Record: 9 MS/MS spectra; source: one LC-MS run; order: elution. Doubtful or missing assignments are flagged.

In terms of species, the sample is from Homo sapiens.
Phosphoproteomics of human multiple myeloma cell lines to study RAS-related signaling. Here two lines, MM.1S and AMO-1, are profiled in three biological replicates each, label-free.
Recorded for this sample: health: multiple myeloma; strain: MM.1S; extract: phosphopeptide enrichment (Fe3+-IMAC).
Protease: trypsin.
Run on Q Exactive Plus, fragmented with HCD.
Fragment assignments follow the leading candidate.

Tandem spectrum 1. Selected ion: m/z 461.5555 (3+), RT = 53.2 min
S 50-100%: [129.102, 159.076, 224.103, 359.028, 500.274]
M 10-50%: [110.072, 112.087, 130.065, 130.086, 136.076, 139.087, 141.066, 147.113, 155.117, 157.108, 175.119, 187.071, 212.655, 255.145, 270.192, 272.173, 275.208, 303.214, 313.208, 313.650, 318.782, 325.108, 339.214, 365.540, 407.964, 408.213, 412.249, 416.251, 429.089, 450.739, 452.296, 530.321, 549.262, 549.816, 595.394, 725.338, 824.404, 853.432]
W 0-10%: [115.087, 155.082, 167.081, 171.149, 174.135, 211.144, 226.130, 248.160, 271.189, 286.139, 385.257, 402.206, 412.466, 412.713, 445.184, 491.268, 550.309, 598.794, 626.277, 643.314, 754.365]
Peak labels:
- 147.113: y1 +K
- 275.208: y2 +K
- 549.262: y9^2
- 598.794: y10^2 +V
- 187.071: b2 +DA
- 286.139: b3 +V
- 129.102: y1-H2O
- 130.086: y1-NH3
- 450.739: y8-H3PO4^2
- 500.274: y9-H3PO4^2
- 159.076: a2
- 112.087: imm(R-NH3)
Assignment: DAVVGRPS(+79.97)MDKK 90%
From protein: Atlastin-3 (ATL3, Q6DD88); Observed mass: 1381.645 Da

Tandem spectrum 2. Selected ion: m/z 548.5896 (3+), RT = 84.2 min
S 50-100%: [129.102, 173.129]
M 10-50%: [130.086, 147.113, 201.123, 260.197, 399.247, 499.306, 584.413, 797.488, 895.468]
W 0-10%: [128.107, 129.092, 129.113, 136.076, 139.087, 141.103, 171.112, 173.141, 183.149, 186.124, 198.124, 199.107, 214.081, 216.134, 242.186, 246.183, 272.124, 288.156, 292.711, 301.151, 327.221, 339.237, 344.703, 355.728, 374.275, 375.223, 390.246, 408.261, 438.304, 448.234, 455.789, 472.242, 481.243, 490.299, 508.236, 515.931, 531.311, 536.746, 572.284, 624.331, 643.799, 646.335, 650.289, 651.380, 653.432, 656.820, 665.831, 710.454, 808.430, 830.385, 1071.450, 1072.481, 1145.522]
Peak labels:
- 147.113: y1 +K
- 260.197: y2 +L
- 375.223: y3 +D
- 531.311: y5 +GV
- 646.335: y6 +D
- 216.134: b2 +SK
- 129.102: y1-H2O
- 130.086: y1-NH3
- 242.186: y2-H2O
- 830.385: y8-H3PO4
- 472.242: y9-H3PO4^2
- 1145.522: y11-H3PO4
- 665.831: y13-H3PO4^2
- 198.124: b2-H2O
- 199.107: b2-NH3
- 508.236: b10-H3PO4^2
- 1072.481: b11-H3PO4
- 536.746: b11-H3PO4^2
- 643.799: b13-H3PO4^2
- 515.931: parent-H3PO4^3
- 272.124: internal DGV
- 301.151: internal GKD
Assignment: SKGKDSLS(+79.97)DDGVDLK 85%; SKGKDS(+79.97)LSDDGVDLK 15%
These differ only in where the modification sits.
From protein: Tyrosine-protein kinase Lyn (LYN, P07948); Observed mass: 1642.747 Da

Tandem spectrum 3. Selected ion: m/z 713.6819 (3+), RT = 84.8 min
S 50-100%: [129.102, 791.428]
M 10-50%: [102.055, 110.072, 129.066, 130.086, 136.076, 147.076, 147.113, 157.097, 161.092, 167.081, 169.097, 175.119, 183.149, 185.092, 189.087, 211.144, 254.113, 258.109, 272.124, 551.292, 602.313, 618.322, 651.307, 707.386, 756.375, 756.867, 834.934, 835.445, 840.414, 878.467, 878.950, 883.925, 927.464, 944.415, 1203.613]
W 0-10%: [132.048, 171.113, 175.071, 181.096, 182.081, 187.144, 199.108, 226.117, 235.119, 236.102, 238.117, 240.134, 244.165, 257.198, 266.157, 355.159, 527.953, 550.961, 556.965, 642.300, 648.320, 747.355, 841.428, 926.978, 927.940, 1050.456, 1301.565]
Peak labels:
- 147.113: y1 +K
- 651.307: y11^2
- 756.375: y13^2 +PL
- 840.414: y15^2 +PA
- 883.925: y16^2 +S
- 927.464: y17^2 +S
- 189.087: b2 +TS
- 129.102: y1-H2O
- 130.086: y1-NH3
- 1050.456: y9-NH3
- 1203.613: y11-H3PO4
- 602.313: y11-H3PO4^2
- 642.300: y11-H2O^2
- 707.386: y13-H3PO4^2
- 747.355: y13-H2O^2
- 791.428: y15-H3PO4^2
- 834.934: y16-H3PO4^2
- 878.467: y17-H3PO4^2
- 926.978: y18-H3PO4^2
- 355.159: b4-H2O
- 161.092: a2
- 254.113: internal SPS-H2O
- 272.124: internal SPS
- 102.055: imm(E)
- 110.072: imm(H)
Assignment: TSPSSPAPLPHQEAT(+79.97)PRASK 80%; TSPSSPAPLPHQEATPRAS(+79.97)K 10%
These differ only in where the modification sits.
From protein: Anion exchange protein 2 (SLC4A2, P04920); Observed mass: 2138.024 Da

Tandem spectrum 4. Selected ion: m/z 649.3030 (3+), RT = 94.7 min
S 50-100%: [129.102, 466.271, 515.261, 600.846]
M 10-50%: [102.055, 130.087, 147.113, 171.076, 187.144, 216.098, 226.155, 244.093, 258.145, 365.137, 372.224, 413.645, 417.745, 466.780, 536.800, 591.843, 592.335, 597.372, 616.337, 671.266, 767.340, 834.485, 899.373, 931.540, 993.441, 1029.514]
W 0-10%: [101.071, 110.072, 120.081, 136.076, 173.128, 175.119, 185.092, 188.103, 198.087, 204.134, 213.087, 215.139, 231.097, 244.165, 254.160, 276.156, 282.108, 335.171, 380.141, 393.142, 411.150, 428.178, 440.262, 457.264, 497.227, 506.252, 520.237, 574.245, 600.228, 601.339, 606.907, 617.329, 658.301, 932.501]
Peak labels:
- 147.113: y1 +K
- 204.134: y2 +G
- 372.224: y4 +PA
- 597.372: y6 +PK
- 1029.514: y10
- 515.261: y10^2
- 216.098: b2 +QS
- 129.102: y1-H2O
- 130.087: y1-NH3
- 258.145: y3-NH3
- 834.485: y9-H3PO4
- 417.745: y9-H3PO4^2
- 931.540: y10-H3PO4
- 466.271: y10-H3PO4^2
- 506.252: y10-H2O^2
- 198.087: b2-H2O
- 428.178: b4-H2O
- 600.228: b6-H2O
- 671.266: b7-H2O
- 899.373: b9-H2O
- 101.071: a1
- 188.103: a2
- 185.092: internal DP-CO
- 213.087: internal DP
- 226.155: internal PK
- 231.097: internal TE
- 244.093: internal GDA
- 658.301: internal PPAS(+79.97)PK
- 102.055: imm(E)
Assignment: QSTEGDALDPPAS(+79.97)PKPAGK 90%
From protein: AT-rich interactive domain-containing protein 5A (ARID5A, Q03989); Observed mass: 1944.887 Da

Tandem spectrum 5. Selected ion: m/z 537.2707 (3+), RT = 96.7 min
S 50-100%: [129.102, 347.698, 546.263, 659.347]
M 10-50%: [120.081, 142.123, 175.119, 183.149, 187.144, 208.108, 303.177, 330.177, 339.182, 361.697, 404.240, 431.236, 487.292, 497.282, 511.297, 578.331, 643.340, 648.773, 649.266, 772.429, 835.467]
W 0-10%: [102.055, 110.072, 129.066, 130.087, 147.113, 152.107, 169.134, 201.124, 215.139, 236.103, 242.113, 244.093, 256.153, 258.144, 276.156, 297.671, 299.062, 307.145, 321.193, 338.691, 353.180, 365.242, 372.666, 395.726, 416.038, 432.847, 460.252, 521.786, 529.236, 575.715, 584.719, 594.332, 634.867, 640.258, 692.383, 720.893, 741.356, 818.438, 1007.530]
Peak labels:
- 175.119: y1 +R
- 303.177: y2 +Q
- 431.236: y3 +Q
- 546.263: y4 +D
- 659.347: y5 +L
- 330.177: y5^2
- 772.429: y6 +L
- 741.356: y13^2
- 487.292: b5
- 529.236: y4-NH3
- 643.340: b7-H3PO4
- 258.144: internal SAV
Assignment: KTSAVSS(+79.97)PLLDQQR 60%; KTSAVS(+79.97)SPLLDQQR 40%
These differ only in where the modification sits.
From protein: Zinc finger CCCH domain-containing protein 13 (ZC3H13, Q5T200); Observed mass: 1608.790 Da

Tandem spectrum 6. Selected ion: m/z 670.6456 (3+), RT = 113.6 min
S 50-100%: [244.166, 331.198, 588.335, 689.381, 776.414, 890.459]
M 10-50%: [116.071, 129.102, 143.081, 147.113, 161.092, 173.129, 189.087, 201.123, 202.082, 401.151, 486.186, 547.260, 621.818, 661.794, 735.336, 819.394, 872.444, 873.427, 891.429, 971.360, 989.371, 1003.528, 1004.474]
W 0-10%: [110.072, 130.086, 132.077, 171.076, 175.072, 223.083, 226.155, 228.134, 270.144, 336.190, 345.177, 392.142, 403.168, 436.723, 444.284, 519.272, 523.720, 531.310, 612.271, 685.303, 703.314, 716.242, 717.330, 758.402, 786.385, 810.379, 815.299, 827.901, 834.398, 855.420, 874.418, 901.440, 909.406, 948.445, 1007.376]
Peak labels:
- 147.113: y1 +K
- 244.166: y2 +P
- 331.198: y3 +S
- 444.284: y4 +L
- 531.310: y5 +S
- 588.335: y6 +G
- 689.381: y7 +T
- 776.414: y8 +S
- 890.459: y9 +N
- 189.087: b2 +ST
- 1007.376: b10
- 129.102: y1-H2O
- 130.086: y1-NH3
- 226.155: y2-H2O
- 336.190: y7-H2O^2
- 758.402: y8-H2O
- 872.444: y9-H2O
- 873.427: y9-NH3
- 436.723: y9-H2O^2
- 171.076: b2-H2O
- 716.242: b7-H2O
- 735.336: b8-H3PO4
- 815.299: b8-H2O
- 909.406: b10-H3PO4
- 989.371: b10-H2O
- 161.092: a2
- 173.129: internal SL-CO
- 175.072: internal SS
- 201.123: internal SL
- 202.082: internal NS
- 228.134: internal LN
- 345.177: internal GSLS
- 110.072: imm(H)
Assignment: STPS(+79.97)HGSVSSLNSTGSLSPK 45%; STPSHGS(+79.97)VSSLNSTGSLSPK 40%; ST(+79.97)PSHGSVSSLNSTGSLSPK 10%
These differ only in where the modification sits.
From protein: Epidermal growth factor receptor substrate 15-like 1 (EPS15L1, Q9UBC2); Observed mass: 2008.915 Da

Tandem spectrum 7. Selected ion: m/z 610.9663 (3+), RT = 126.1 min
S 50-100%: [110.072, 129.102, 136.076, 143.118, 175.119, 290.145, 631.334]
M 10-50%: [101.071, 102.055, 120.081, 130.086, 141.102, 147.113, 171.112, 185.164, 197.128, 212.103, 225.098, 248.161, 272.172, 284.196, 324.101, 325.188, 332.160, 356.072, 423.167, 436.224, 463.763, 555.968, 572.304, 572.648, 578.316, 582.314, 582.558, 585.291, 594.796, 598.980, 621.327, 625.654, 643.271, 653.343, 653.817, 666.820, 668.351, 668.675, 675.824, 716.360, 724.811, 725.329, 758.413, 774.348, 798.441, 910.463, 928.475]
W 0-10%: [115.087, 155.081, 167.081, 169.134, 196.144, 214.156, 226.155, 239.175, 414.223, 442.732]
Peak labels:
- 175.119: y1 +R
- 290.145: y2 +D
- 758.413: y6
- 724.811: y11^2
- 774.348: y12^2 +V
- 171.112: b2 +GL
- 284.196: b3 +I
- 414.223: y7-H3PO4^2
- 928.475: y8-H3PO4
- 675.824: y11-H3PO4^2
- 143.118: a2
- 423.167: internal VYC(+57.02)
- 136.076: imm(Y)
Assignment: GLIVYC(+57.02)VTS(+79.97)PKKDDR 98%
From protein: Rap guanine nucleotide exchange factor 6 (RAPGEF6, Q8TEU7); Observed mass: 1829.877 Da

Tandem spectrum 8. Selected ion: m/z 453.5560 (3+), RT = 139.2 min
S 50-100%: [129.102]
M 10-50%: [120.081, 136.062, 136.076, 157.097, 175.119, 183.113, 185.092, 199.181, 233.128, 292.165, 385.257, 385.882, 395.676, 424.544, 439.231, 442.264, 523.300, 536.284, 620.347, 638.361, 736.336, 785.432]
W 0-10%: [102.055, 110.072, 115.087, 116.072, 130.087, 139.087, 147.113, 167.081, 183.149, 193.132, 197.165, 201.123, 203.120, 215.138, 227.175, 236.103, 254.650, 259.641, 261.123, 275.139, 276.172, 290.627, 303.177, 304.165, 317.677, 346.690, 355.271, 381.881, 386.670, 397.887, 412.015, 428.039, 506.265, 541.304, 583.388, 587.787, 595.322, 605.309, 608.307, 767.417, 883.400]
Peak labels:
- 175.119: y1 +R
- 385.257: y3 +PL
- 193.132: y3^2
- 736.336: y6 +PSS(+79.97)
- 587.787: y9^2 +YKF
- 424.544: y10^3 +P
- 185.092: b2 +SP
- 638.361: y6-H3PO4
- 785.432: y7-H3PO4
- 167.081: b2-H2O
- 605.309: b5-H2O
- 157.097: a2
- 536.284: internal PYKF
- 120.081: imm(F)
- 136.076: imm(Y)
Assignment: SPYKFPSS(+79.97)PLR 75%; SPYKFPS(+79.97)SPLR 20%
These differ only in where the modification sits.
From protein: Retinoblastoma-associated protein (RB1, P06400); Observed mass: 1357.646 Da

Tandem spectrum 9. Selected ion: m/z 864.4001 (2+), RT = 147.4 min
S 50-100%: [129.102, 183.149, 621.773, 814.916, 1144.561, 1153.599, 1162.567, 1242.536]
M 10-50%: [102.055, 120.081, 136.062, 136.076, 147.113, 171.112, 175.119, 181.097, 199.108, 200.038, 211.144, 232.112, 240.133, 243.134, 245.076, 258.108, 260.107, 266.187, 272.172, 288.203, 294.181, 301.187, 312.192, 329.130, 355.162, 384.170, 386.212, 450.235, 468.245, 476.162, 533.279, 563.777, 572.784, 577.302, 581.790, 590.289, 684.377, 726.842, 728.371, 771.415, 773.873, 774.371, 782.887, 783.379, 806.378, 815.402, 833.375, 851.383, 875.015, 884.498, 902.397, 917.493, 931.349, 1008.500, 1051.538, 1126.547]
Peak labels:
- 175.119: y1 +R
- 590.289: y5
- 931.349: y8 +S(+79.97)SS
- 1242.536: y11 +PTI
- 621.773: y11^2
- 726.842: y13^2 +PL
- 833.375: y8-H3PO4
- 1144.561: y11-H3PO4
- 572.784: y11-H3PO4^2
- 728.371: y14-H3PO4^2
- 258.108: b3-H2O
- 355.162: b4-H2O
- 468.245: b5-H2O
- 815.402: parent-H3PO4^2
- 294.181: internal TPL-H2O
- 312.192: internal TPL
- 102.055: imm(E)
Assignment: SSTPLPTIS(+79.97)SSAENTR 60%; SSTPLPTISSS(+79.97)AENTR 15%; SSTPLPTISS(+79.97)SAENTR 10%
These differ only in where the modification sits.
From protein: Lamina-associated polypeptide 2, isoform alpha (TMPO, P42166); Observed mass: 1726.786 Da